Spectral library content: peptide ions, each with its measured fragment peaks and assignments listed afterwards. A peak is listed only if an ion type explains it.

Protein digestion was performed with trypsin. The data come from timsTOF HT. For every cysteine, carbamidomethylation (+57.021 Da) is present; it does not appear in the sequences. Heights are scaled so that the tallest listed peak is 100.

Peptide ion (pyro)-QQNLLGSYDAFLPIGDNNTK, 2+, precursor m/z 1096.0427
354.141 <7> "b3",
439.229 <10> "a4",
467.226 <27> "b4",
476.246 <2> "y4",
552.312 <2> "a5",
580.310 <26> "b5",
591.274 <1> "y5",
637.330 <13> "b6",
648.296 <19> "y6",
696.370 <2> "a7",
706.356 <4> "b7-H2O",
707.342 <1> "b7-NH3",
724.363 <10> "b7",
840.424 <2> "y8-H2O",
841.405 <2> "y8-NH3",
858.433 <100> "y8",
862.932 <2> "y16^2",
869.418 <12> "b8-H2O",
887.427 <4> "b8",
971.517 <24> "y9",
1002.455 <5> "b9",
1055.485 <1> "b10-H2O",
1073.487 <13> "b10",
1118.584 <6> "y10",
1189.620 <3> "y11",
1203.533 <1> "b11-NH3",
1220.558 <13> "b11",
1304.646 <3> "y12",
1333.641 <2> "b12",
1334.641 <3> "b12 isotope",
1467.707 <2> "y13",
1611.770 <3> "y15",
1837.947 <2> "y17",
1951.977 <1> "y18"
How sure: high

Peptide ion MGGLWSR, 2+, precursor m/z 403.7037
246.092 <1> "b3",
262.154 <1> "y2",
430.217 <2> "y3-H2O",
448.231 <19> "y3",
544.292 <2> "y4-NH3",
561.310 <6> "y4",
600.325 <2> "y5-H2O",
618.333 <27> "y5",
657.350 <3> "y6-H2O",
658.338 <1> "y6-NH3",
675.358 <100> "y6"
How sure: high